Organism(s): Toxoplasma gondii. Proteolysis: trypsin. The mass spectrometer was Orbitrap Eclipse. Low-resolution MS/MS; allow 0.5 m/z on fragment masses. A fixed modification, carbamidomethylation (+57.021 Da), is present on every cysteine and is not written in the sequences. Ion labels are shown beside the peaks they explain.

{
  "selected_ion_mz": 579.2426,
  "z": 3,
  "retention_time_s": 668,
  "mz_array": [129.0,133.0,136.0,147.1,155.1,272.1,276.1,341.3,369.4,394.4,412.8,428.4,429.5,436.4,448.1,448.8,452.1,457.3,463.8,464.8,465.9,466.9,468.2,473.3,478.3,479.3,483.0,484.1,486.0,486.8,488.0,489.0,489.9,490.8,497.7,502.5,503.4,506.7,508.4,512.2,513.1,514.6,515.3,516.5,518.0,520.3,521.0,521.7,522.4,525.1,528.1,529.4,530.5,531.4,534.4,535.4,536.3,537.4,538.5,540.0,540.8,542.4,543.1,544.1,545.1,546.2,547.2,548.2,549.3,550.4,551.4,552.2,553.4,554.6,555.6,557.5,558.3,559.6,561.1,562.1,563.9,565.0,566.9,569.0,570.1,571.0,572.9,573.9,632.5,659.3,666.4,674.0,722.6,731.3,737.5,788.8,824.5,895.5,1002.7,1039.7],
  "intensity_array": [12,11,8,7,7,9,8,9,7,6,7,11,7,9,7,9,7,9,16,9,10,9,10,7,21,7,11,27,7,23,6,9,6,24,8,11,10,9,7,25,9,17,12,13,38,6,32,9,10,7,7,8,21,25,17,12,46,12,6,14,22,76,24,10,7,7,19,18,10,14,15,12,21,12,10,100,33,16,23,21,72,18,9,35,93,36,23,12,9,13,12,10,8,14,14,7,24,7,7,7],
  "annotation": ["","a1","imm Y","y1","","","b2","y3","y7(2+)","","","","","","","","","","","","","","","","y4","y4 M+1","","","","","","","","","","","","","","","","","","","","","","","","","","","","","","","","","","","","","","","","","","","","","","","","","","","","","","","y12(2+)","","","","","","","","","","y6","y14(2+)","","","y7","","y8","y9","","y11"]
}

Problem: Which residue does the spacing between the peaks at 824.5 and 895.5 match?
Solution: The peaks are 71.0 apart, matching alanine (A) with residue mass 71.0.

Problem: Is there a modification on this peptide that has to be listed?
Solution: No, nothing to report.

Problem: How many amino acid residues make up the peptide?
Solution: 17 residues.

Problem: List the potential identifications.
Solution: CDNGYSGSASATSHHGK
Probability: 99%